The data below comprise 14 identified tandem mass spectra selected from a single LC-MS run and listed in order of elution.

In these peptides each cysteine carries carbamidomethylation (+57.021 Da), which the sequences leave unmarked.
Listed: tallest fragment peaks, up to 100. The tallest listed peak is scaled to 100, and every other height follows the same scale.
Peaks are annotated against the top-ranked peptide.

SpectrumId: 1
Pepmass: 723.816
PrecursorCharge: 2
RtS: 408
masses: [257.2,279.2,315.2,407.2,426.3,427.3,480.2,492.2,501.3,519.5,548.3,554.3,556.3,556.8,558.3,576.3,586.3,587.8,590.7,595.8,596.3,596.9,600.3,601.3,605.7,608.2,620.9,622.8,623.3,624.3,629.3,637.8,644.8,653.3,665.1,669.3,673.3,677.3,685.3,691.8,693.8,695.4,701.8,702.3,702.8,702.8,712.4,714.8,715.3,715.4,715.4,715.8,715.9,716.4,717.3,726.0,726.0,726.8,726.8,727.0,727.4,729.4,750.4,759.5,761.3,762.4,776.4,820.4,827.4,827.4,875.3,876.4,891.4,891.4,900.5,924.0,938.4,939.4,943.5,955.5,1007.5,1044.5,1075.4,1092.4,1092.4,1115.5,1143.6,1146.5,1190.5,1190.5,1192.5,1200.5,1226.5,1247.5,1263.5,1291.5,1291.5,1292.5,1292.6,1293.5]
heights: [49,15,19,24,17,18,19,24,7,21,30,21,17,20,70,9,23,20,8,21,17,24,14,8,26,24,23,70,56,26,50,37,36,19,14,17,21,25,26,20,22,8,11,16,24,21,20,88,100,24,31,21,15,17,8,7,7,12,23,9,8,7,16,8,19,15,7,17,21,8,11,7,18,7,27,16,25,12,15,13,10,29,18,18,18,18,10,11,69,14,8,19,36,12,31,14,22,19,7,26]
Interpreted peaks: y2 +TH 257.2 | y4 +AV 427.3 | y5 +E 556.3 | y6 +R 712.4 | y8 +EN 955.5 | y9 +C 1115.5 | y9++ 558.3 | y10++ +E 622.8 | y11++ +T 673.3 | b4 492.2 | b7 +ENR 891.4 | b10 +EAV 1190.5 | b11 +T 1291.5 | y6-NH3 695.4 | prec-H2O++ 714.8 | b11 iso1 1292.5
Top hit: TTECENREAVTH
Assignment confidence: almost certain

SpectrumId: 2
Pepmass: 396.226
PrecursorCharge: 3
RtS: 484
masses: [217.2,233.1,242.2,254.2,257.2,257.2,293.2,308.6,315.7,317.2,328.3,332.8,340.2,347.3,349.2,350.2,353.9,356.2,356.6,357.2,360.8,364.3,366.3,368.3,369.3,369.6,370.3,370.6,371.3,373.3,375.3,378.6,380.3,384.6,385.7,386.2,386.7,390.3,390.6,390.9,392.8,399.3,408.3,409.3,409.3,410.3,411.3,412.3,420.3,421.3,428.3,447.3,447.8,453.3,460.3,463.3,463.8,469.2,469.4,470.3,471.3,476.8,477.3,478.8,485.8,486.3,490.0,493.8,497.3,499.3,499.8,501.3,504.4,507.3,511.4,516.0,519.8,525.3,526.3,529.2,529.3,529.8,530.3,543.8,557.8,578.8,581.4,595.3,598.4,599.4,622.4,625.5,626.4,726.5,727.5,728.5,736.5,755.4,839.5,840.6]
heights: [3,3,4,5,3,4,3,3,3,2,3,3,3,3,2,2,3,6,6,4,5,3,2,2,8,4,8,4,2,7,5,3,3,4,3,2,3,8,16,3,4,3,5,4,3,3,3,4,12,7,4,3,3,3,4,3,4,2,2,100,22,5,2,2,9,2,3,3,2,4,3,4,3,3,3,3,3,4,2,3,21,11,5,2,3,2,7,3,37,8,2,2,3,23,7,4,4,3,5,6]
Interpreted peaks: y3 +RPT 373.3 | y4 +P 470.3 | y5 +K 598.4 | y6 +K 726.5 | y7 +I 839.5 | y7++ 420.3 | y9++ +SM 529.3 | y8++ or b8++ 485.8 | prec-H2O+++ 390.6 | y4 iso1 471.3 | y5 iso1 599.4 | y6 iso1 727.5
Top hit: ESMIKKPRPT
Assignment confidence: almost certain

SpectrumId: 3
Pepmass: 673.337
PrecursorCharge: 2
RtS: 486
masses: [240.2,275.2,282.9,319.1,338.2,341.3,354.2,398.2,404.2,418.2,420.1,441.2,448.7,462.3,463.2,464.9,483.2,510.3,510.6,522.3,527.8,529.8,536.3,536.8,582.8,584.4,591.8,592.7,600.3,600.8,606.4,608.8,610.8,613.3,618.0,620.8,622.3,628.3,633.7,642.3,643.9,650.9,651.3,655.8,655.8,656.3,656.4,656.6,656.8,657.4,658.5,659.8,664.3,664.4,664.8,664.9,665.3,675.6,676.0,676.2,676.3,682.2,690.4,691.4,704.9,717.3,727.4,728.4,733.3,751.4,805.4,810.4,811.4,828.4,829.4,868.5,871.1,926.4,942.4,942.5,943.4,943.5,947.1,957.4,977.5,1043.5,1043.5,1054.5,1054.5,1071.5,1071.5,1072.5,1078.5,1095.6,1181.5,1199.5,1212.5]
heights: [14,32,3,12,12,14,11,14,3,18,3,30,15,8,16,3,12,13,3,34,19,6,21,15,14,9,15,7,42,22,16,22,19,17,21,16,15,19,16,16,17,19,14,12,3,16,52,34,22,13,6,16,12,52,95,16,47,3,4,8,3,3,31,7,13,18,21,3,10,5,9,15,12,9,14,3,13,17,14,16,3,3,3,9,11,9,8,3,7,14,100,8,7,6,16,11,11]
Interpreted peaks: y2 +KQ 275.2 | y3 +E 404.2 | y6 +ATN 690.4 | y7 +D 805.4 | b3 +RLA 341.3 | b6 +AED 656.4 | b7 +A 727.4 | b8 +T 828.4 | b9 +N 942.5 | b10 +E 1071.5 | b11 +K 1199.5 | b11++ 600.3 | y10-H2O++ 529.8 | b8-H2O 810.4 | b10-NH3 1054.5 | b11-H2O 1181.5 | a6 628.3 | a10 1043.5 | prec-H2O++ 664.4 | y6 iso1 691.4 | b7 iso1 728.4 | b9 iso1 943.4 | b10 iso1 1072.5
Top hit: RLAAEDATNEKQ
Assignment confidence: almost certain

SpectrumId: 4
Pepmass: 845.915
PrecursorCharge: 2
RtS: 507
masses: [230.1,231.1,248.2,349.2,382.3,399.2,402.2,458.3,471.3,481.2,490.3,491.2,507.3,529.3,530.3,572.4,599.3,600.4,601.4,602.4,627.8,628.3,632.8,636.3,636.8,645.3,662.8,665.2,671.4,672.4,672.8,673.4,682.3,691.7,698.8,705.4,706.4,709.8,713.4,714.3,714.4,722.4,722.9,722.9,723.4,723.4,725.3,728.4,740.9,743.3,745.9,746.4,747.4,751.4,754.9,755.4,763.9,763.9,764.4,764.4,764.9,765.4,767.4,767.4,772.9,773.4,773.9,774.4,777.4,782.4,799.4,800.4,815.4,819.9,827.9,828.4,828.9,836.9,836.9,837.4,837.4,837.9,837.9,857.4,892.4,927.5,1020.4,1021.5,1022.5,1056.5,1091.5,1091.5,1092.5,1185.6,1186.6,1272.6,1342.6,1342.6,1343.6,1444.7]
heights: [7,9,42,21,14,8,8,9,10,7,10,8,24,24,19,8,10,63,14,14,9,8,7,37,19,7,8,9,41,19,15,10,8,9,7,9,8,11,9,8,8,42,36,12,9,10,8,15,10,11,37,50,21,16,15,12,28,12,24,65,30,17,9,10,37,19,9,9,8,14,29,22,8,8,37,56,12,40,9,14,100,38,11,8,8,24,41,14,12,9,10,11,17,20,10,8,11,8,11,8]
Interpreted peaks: y2 +TQ 248.2 | y3 +T 349.2 | y5 +SA 507.3 | y6 +E 636.3 | y7 +Q 764.4 | y8 +Q 892.4 | y9 +Q 1020.4 | y10 +A 1091.5 | y14++ 745.9 | b4 458.3 | b5 +A 529.3 | b6 +A 600.4 | b7 +A 671.4 | b8 +Q 799.4 | b9 +Q 927.5 | b13 1342.6 | b14++ +T 722.4 | b15++ +T 772.9 | y2-H2O 230.1 | y2-NH3 231.1 | y4-H2O 402.2 | y5-NH3 490.3 | b8-NH3 782.4 | a6 572.4 | prec-H2O++ 836.9 | b6 iso1 601.4 | b7 iso1 672.4 | y9 iso1 1021.5
Top hit: TVKEAAAQQQESATTQ
Assignment confidence: almost certain

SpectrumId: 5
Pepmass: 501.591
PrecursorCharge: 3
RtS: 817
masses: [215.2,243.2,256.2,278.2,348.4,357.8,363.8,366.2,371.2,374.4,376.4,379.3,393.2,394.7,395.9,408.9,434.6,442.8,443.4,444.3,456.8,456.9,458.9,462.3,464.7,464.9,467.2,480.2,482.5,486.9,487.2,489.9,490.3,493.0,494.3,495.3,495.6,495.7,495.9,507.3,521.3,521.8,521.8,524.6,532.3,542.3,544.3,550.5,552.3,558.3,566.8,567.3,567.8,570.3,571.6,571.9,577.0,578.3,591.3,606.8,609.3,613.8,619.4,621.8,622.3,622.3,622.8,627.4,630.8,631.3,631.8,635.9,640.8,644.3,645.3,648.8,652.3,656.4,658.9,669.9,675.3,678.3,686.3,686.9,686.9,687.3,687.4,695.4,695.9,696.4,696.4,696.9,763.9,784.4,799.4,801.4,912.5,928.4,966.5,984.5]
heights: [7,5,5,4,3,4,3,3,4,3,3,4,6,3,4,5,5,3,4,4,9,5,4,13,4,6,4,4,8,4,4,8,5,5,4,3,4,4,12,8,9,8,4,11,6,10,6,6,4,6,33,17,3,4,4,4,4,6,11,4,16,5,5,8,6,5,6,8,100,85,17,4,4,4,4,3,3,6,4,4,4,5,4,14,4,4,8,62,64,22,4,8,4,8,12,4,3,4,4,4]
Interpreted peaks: y2 +KM 278.2 | y4 +IA 462.3 | y5 +E 591.3 | y9++ 566.8 | y10++ +Q 630.8 | y11++ +E 695.4 | b2 +LE 243.2 | b3 +Q 371.2 | b5 +ER 656.4 | b6 +Q 784.4 | b7 +Q 912.5 | b7++ 456.8 | b8++ +E 521.3 | prec-H2O+++ 495.9
Top hit: LEQERQQEIAKM
Assignment confidence: almost certain

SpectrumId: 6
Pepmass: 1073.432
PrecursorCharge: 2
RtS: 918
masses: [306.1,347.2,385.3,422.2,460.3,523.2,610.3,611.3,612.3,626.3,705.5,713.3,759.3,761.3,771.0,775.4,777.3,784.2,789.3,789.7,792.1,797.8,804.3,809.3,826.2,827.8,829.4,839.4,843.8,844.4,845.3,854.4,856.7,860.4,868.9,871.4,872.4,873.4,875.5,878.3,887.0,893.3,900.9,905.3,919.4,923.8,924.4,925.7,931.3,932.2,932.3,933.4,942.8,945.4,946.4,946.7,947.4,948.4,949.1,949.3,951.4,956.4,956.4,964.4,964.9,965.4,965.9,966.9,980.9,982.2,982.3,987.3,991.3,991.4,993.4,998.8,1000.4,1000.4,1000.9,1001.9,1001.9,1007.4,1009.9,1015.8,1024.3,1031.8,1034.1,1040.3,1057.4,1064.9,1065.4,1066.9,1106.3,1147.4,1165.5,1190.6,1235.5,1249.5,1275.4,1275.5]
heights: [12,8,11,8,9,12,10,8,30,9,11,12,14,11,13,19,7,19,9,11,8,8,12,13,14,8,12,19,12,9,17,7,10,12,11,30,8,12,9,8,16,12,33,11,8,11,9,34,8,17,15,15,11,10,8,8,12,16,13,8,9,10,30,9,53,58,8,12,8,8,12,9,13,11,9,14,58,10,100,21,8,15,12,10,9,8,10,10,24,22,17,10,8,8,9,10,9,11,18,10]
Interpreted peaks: y3 +EAQ 347.2 | y4 +L 460.3 | y8 871.4 | y9 +E 1000.4 | b7 612.3 | b8 +T 713.3 | b13 1275.4 | b19++ 965.4 | b20++ +A 1000.9 | y8-NH3 854.4 | b5-H2O 422.2 | y8 iso1 872.4
Top hit: GHGSTGDTGCTDEPNEALEAQ
Assignment confidence: highly likely

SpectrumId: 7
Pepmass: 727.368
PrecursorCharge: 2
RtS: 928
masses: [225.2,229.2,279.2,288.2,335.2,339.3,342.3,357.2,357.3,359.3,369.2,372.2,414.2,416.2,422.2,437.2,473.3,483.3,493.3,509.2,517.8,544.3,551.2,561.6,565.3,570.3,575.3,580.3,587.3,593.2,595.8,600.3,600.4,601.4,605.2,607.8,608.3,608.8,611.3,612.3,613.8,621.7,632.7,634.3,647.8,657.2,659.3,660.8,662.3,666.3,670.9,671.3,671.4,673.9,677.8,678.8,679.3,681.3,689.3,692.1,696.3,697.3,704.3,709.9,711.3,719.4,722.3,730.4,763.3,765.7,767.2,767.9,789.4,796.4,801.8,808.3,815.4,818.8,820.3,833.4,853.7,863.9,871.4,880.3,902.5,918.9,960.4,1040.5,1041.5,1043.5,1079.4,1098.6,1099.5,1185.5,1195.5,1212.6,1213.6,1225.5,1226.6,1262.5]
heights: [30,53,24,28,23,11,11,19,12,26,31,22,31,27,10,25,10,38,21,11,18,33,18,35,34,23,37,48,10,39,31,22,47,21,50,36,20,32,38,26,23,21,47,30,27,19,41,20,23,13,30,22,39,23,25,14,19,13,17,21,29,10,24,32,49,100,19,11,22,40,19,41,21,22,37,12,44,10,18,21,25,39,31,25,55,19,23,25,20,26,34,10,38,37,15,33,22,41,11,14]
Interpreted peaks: y2 +PL 229.2 | y6 600.4 | y8 +NT 815.4 | y10 +PQ 1040.5 | y12 +DG 1212.6 | y13++ +Q 670.9 | b4 414.2 | b12 1225.5 | y12-NH3 1195.5 | b2-NH3 225.2 | b5-H2O 493.3 | b3-H2O or y3-H2O 339.3 | b3 or y3 357.2 | y6 iso1 601.4 | y10 iso1 1041.5 | y12 iso1 1213.6 | b12 iso1 1226.6
Top hit: IQDGPQNTGADKPL
Assignment confidence: highly likely

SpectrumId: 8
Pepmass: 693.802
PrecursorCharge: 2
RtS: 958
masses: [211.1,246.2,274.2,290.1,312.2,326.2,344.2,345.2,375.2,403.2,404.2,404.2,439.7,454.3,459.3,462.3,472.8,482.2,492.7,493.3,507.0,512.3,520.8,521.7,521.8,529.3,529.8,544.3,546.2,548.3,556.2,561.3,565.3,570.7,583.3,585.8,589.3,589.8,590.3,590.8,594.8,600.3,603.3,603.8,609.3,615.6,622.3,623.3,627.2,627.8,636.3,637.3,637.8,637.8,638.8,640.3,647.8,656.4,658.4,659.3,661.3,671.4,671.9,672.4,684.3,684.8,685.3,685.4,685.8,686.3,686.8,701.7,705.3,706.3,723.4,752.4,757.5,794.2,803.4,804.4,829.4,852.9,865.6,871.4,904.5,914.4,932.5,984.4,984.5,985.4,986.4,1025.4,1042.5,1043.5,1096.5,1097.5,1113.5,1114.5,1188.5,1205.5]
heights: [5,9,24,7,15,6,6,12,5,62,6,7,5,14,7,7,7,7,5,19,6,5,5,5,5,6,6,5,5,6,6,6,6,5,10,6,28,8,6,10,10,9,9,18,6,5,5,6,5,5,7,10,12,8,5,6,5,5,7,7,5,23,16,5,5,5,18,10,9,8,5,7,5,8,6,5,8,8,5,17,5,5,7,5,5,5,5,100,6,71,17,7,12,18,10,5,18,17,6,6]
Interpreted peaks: y2 +YY 345.2 | y8 984.4 | y9 +E 1113.5 | y10++ +C 637.3 | b2 +LC 274.2 | b3 +E 403.2 | b9 1042.5 | b10 +Y 1205.5 | b10++ 603.3 | y9-NH3 1096.5 | b4-H2O 482.2 | b9-NH3 1025.4 | b10-NH3 1188.5 | a2 246.2 | a3 375.2 | b3 iso1 404.2 | y9-NH3 iso1 1097.5
Top hit: LCEPNNKEGYY
Assignment confidence: almost certain

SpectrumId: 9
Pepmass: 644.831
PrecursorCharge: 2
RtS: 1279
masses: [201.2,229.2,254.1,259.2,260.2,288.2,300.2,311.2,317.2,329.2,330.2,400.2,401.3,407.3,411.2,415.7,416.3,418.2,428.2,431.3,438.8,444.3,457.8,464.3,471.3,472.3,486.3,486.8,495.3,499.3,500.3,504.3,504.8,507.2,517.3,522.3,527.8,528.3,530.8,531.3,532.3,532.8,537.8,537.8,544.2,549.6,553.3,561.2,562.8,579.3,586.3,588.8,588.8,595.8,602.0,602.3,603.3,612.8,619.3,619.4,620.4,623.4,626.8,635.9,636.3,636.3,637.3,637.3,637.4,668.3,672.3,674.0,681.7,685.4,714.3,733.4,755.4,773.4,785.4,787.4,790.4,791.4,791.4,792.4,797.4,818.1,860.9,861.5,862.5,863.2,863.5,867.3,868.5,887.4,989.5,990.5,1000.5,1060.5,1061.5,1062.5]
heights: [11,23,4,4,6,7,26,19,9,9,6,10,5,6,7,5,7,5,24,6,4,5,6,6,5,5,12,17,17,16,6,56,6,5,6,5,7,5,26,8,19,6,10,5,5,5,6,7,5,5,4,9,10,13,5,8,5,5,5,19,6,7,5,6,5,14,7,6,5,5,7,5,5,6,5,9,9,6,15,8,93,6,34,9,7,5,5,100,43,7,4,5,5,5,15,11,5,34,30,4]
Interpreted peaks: y2 +LK 260.2 | y3 +F 407.3 | y4 +P 504.3 | y5 +D 619.4 | y6 +N 733.4 | y7 +G 790.4 | y8 +A 861.5 | y9 +Q 989.5 | y9++ 495.3 | y10 +A 1060.5 | y10++ 530.8 | b2 +VE 229.2 | b3 +A 300.2 | b4 +Q 428.2 | b5 +A 499.3 | b8 +GND 785.4 | y5-NH3 602.3 | y7-NH3 773.4 | b4-NH3 411.2 | a2 201.2 | a4 400.2 | a5 471.3 | a6 528.3 | y4-H2O or y9-H2O++ 486.3 | b5 iso1 500.3 | y5 iso1 620.4 | y7 iso1 791.4 | y8 iso1 862.5 | y9 iso1 990.5
Top hit: VEAQAGNDPFLK
Assignment confidence: almost certain

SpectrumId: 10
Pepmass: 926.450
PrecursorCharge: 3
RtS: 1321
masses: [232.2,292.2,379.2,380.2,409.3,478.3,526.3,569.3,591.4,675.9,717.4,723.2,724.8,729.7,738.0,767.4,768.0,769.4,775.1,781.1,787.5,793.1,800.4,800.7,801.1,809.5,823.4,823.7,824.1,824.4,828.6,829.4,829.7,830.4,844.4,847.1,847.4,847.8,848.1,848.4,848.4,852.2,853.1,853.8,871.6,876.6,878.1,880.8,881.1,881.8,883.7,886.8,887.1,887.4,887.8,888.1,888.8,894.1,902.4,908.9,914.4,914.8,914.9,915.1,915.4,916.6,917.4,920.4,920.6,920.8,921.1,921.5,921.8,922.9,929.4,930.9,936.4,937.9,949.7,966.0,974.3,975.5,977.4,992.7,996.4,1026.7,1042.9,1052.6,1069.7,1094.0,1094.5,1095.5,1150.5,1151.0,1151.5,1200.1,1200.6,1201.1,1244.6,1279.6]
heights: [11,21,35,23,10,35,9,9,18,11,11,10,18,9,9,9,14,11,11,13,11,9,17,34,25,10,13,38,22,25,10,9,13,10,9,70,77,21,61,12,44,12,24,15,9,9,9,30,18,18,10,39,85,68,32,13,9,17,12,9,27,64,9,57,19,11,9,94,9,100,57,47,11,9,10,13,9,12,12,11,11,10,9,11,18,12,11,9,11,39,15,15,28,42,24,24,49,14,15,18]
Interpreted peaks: y3 +ATT 292.2 | y4 +S 379.2 | y5 +V 478.3 | y6 +I 591.4 | y8 +PV 787.5 | y10 +ST 975.5 | b13 1200.6 | b20++ 996.4 | b22++ +PV 1094.0 | b23++ +I 1151.0 | b24++ +V 1200.1 | b24+++ 800.7 | b27+++ +SAT 887.1 | y8-H2O 769.4 | b9-H2O 830.4 | prec-H2O+++ 920.8
Top hit: AAHPGEDAVPTGPDCQAKSTPVIVSATT
Assignment confidence: highly likely

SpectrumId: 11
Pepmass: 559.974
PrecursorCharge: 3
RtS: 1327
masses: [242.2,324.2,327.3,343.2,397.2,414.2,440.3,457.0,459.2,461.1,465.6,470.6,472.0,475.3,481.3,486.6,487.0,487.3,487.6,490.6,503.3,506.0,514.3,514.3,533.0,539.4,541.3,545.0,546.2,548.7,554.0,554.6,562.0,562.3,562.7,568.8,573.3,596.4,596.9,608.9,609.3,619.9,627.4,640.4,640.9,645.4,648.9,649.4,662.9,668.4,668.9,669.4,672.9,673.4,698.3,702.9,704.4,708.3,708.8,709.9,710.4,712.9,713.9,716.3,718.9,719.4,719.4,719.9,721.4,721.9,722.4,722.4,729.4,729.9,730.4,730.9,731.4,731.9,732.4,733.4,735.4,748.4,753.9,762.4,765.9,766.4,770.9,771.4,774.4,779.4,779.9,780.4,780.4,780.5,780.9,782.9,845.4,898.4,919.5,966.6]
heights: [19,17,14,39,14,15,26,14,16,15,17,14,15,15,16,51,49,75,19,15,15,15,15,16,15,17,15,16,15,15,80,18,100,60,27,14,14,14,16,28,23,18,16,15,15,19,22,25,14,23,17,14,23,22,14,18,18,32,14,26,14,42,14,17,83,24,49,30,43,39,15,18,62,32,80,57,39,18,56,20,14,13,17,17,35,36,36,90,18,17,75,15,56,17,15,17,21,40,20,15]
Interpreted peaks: y7++ 414.2 | y8 +A 898.4 | y11++ +KIV 619.9 | y12++ +P 668.4 | y13++ +T 718.9 | y14++ +Q 782.9 | b2 +LQ 242.2 | b3 +T 343.2 | b4 +P 440.3 | b9 966.6 | b13++ 730.4 | b14++ +V 779.9 | prec-H2O+++ 554.0
Top hit: LQTPKIVADKDYSVT
Assignment confidence: almost certain

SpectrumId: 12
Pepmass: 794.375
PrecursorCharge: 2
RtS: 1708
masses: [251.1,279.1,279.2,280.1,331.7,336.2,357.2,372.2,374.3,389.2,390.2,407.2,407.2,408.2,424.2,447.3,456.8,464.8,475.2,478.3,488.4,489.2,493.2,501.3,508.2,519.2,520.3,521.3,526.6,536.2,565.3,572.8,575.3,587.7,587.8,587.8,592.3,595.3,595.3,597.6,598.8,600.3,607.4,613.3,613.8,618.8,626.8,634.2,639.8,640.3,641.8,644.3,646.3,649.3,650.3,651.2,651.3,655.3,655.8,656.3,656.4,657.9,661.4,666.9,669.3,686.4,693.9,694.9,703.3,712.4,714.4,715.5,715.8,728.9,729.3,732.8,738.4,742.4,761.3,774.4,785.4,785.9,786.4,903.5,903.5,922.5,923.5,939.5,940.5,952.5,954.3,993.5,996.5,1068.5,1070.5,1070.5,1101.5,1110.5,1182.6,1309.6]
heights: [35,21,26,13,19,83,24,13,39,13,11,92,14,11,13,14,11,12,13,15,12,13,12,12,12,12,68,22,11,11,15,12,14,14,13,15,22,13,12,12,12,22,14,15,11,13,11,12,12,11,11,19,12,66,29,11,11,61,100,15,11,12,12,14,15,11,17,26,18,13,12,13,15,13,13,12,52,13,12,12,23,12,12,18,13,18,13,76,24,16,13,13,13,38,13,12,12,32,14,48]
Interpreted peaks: y4 478.3 | y5 +N 592.3 | y8 +PHI 939.5 | y9 +E 1068.5 | y11++ +AL 626.8 | y12 +G 1309.6 | b3 +DYG 336.2 | b5 +AL 520.3 | b6 +E 649.3 | b9 +PHI 996.5 | b10 +N 1110.5 | y5-NH3 575.3 | y8-NH3 922.5 | a2 251.1 | b2 or y2 279.1 | y3-H2O or b4-H2O 389.2 | y3 or b4 407.2 | y12++ or b12++ 655.3 | prec-H2O++ 785.4 | b5 iso1 521.3 | b6 iso1 650.3 | y8-NH3 iso1 923.5 | y8 iso1 940.5
Top hit: DYGALEPHINAQIM[Oxidation]
Assignment confidence: almost certain

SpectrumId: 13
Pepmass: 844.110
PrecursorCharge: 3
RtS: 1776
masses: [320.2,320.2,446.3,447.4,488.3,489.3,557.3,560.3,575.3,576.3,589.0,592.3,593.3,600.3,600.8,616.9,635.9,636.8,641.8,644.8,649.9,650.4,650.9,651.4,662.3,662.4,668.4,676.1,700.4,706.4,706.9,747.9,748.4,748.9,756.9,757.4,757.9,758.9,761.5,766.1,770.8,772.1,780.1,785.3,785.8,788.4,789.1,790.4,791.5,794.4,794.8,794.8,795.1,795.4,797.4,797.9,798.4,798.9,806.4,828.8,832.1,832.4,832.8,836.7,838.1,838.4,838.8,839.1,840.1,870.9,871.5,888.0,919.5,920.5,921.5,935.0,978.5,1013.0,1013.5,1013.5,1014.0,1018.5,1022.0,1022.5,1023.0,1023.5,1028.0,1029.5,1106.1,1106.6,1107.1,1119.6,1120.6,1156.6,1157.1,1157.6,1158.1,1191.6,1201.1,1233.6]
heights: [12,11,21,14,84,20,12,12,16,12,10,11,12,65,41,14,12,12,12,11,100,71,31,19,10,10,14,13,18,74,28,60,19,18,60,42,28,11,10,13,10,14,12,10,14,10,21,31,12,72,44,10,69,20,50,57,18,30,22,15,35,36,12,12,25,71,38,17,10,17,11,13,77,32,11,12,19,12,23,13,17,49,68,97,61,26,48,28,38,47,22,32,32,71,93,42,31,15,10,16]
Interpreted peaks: y3 +TSL 320.2 | y5 +PA 488.3 | y6 +S 575.3 | y7 +S 662.3 | y8 +K 790.4 | y9 +E 919.5 | y10 +V 1018.5 | y11 +T 1119.6 | y12++ +I 616.9 | b7 757.4 | b12++ 649.9 | b13++ +I 706.4 | b14++ +T 756.9 | b15++ +V 806.4 | b16++ +E 870.9 | b17++ +K 935.0 | b18++ +S 978.5 | b19++ +S 1022.5 | b21++ +PA 1106.6 | b22++ +T 1156.6 | y6-H2O 557.3 | prec-H2O+++ 838.4 | y5 iso1 489.3 | y8 iso1 791.5 | y9 iso1 920.5
Top hit: SLLGTREPDTEVITVEKSSPATSL
Assignment confidence: almost certain

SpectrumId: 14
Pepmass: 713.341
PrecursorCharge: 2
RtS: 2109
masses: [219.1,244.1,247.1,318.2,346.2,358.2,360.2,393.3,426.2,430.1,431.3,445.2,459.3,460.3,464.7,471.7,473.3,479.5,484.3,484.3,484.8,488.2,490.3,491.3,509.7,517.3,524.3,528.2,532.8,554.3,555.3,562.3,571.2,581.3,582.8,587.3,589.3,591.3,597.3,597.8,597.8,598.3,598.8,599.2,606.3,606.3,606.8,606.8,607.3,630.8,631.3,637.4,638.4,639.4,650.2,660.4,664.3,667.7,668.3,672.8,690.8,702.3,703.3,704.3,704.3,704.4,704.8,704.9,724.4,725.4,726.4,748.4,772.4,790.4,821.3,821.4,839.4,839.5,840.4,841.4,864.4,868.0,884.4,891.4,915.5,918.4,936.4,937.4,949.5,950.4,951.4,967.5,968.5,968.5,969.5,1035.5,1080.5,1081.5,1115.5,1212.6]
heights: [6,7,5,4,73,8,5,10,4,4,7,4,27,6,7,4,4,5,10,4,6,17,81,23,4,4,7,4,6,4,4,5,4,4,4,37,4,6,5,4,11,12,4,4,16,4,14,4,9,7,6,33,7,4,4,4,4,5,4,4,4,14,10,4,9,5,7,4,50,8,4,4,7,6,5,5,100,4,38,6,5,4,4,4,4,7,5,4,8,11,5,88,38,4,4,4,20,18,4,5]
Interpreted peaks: y3 +ARF 393.3 | y4 +P 490.3 | y5 +F 637.4 | y6 +S 724.4 | y7 +D 839.4 | y8 +Q 967.5 | y8++ 484.3 | y9 +L 1080.5 | y10++ +M 606.3 | b3 +VDM 346.2 | b4 +L 459.3 | b5 +Q 587.3 | b6 +D 702.3 | b8 +SF 936.4 | y4-NH3 473.3 | y7-H2O 821.4 | y8-H2O 949.5 | y8-NH3 950.4 | b7-NH3 772.4 | b8-H2O 918.4 | a3 318.2 | a4 431.3 | b4 iso1 460.3 | y4 iso1 491.3 | y5 iso1 638.4 | y6 iso1 725.4 | b8 iso1 937.4 | y8-NH3 iso1 951.4 | y8 iso1 968.5
Top hit: VDMLQDSFPARF
Assignment confidence: almost certain

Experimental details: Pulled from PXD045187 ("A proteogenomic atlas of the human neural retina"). This sample is of Homo sapiens origin. Sample details: material: neural retina; clinical group: healthy (no visual impairment). The digesting enzyme was chymotrypsin. Instrument: timsTOF Pro 2. The fragment scans are low resolution (about ±0.5 m/z).